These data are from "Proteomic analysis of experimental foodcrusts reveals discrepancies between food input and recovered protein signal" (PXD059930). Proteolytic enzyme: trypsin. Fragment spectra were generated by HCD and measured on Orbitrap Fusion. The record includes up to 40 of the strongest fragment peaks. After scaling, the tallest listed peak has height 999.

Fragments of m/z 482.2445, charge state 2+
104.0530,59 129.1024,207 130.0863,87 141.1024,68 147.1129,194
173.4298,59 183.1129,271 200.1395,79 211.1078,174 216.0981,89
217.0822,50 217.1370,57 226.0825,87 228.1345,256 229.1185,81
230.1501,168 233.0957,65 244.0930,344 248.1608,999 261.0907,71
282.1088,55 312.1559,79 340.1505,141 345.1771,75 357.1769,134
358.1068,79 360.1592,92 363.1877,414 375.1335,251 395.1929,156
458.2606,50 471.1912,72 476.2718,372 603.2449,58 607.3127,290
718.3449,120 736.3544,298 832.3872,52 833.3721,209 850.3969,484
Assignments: {"104.0530": "immonium M", "129.1024": "y1-H2O", "130.0863": "y1-NH3", "147.1129": "y1", "200.1395": "a2", "211.1078": "b2-NH3", "216.0981": "NE-CO internal", "217.0822": "DT internal", "226.0825": "NE-H2O internal", "228.1345": "b2", "229.1185": "LD internal", "230.1501": "y2-H2O", "233.0957": "EM-CO internal", "244.0930": "NE internal", "248.1608": "y2", "261.0907": "EM internal", "340.1505": "b3-NH3", "345.1771": "y3-H2O", "357.1769": "b3", "360.1592": "MLD internal", "363.1877": "y3", "375.1335": "NEM internal", "458.2606": "y4-H2O", "471.1912": "b4-NH3", "476.2718": "y4", "607.3127": "y5", "718.3449": "y6-H2O", "736.3544": "y6", "832.3872": "y7-H2O", "833.3721": "y7-NH3", "850.3969": "y7"}
Proposed sequence: INEMLDTK [0.99]
Mods: none
Elemental formula: C40H70N10O15S
Monoisotopic mass: 962.4743 Da
Error: +0.2 ppm
Explained intensity: 87%
Backbone bonds with an ion: 7 of 7
Neutral mass: 962.474 Da
Residues the ladder does not order: none